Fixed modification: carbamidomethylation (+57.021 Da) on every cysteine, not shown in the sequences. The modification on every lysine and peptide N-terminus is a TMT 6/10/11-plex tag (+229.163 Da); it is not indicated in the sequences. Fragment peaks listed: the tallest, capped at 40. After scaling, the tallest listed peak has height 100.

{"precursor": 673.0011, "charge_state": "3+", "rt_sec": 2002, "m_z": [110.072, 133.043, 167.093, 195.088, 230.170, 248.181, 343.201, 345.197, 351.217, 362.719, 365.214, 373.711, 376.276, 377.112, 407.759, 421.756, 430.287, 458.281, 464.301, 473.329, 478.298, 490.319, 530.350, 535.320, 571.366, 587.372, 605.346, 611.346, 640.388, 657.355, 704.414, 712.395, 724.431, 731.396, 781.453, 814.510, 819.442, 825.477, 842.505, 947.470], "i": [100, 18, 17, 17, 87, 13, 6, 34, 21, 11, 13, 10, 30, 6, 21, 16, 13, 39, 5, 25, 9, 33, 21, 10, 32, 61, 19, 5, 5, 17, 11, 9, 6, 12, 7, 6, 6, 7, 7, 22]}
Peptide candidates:
  DIICTN[Deamidated]CEGHGGPK - 98%
PTMs: deamidation on N6 | Molecular formula: C78[13C]8H139N21[15N]2O28S2 | Share of listed intensity explained: 69% | Cleavages seen: 11 of 13 | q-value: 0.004 | From protein: HSP40, subfamily A (PF3D7_1437900, Q8IL88) | Residues: 146-159 | Observed mass: 2015.981 Da | Residues whose order the peaks leave open: T5-N6, C7-E8
Matched peaks: imm. H (110.072), imm. C(cam) (133.043), int(GH-CO) (167.093), int(GH) (195.088), tag ion (230.170), b(1) (345.197), y(5)++ (362.719), y(1) (376.276), int(CTN[Deamidated]) (377.112), a(2) (430.287), b(2) (458.281), y(2) (473.329), y(3) (530.350), b(3) (571.366), y(4) (587.372), y(5) (724.431), b(4) (731.396), y(6) (781.453), b(6) (947.470)

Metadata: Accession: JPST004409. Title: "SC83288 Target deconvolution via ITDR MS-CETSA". Sample organism: Plasmodium falciparum. Conditions of this sample: run type: fraction series; material: live cells; treatment: SC83288 dose series and vehicle (DMSO); thermal challenge temperature: 37 °C; TMT channels: 10-point SC83288 concentration range and DMSO; fraction: 8. Proteolysis was carried out with trypsin. Instrument: Q Exactive; fragmentation: HCD.